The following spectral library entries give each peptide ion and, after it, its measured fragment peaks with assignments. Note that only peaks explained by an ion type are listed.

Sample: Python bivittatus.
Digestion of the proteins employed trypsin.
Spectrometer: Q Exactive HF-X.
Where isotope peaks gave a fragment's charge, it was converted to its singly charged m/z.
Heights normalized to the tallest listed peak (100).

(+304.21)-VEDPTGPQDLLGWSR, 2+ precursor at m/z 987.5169
-----
175.12(6) (y(1))
305.21(9) (intact tag)
376.29(8) (a(1))
404.28(16) (b(1))
505.25(4) (y(4))
533.33(8) (b(2))
648.35(48) (b(3))
731.42(26) (y(6))
846.45(6) (b(5))
903.47(4) (b(6))
1071.56(4) (y(9))
1128.58(8) (b(8))
1229.62(2) (y(11))
1243.61(7) (b(9))
1308.67(6) (y(12)-H2O)
1326.68(100) (y(12))
1441.71(6) (y(13))
1570.75(7) (y(14))
1974.02(77) (parent)
-----
Conf.: 0.99